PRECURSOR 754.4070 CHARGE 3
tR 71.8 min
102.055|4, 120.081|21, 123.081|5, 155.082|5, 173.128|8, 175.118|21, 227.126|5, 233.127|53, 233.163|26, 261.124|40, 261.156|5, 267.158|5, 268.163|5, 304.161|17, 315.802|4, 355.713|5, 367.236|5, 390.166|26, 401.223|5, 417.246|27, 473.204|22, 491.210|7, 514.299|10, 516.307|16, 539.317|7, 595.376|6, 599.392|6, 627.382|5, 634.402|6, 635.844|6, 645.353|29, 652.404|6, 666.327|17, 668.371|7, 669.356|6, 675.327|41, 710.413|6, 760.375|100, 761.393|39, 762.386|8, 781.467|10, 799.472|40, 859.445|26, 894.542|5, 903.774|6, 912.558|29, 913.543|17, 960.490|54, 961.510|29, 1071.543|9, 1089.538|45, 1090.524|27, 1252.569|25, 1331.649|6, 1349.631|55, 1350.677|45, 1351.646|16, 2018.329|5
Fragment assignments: imm. E = 102.055, imm. F = 120.081, internal GP = 155.082, y1 = 175.118, internal PY-CO = 233.127, a2 = 233.163, internal PY = 261.124, b2 = 261.156, y2 = 304.161, internal PYE = 390.166, y3 = 417.246, internal PYET = 491.210, b5 = 514.299, y4 = 516.307, internal PVLTAI = 595.376, b6 = 627.382, y5 = 645.353, y11-H2O²⁺ = 666.327, y11²⁺ = 675.327, b7-H2O = 710.413, y6 = 760.375, b8-H2O = 781.467, b8 = 799.472, y7 = 859.445, b9-H2O = 894.542, b9 = 912.558, y8 = 960.490, y9-H2O = 1071.543, y9 = 1089.538, y11-H2O = 1331.649, y11 = 1349.631
Peptide: IFGPVLTAIPYETVDEVIER
Conf.: firm, 99%
Other possibilities: -
PTMs: none
Chemical formula: C105H165N23O32
Calculated monoisotopic mass: 2260.1991 Da
Precursor error: +0.0 ppm
From protein: Putative aldehyde dehydrogenase DhaS (dhaS, O34660)
Taxon: Bacillus subtilis
Measured neutral mass: 2260.199 Da

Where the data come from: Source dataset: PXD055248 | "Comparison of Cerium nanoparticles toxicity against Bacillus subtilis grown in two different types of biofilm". Material from Bacillus subtilis was analysed. The study compares the proteome of Bacillus subtilis grown in two biofilm modes, pellicle biofilm and swarming, and the bacterial response to cerium oxide and SiO2 nanoparticles at high and low concentrations in each mode. Shotgun proteomics was used to find differences linked to growth mode, such as sporulation, and to nanoparticle exposure, such as iron homeostasis. Sample conditions: strain: NCIB3610. Protease: trypsin. The spectra were recorded on Q Exactive.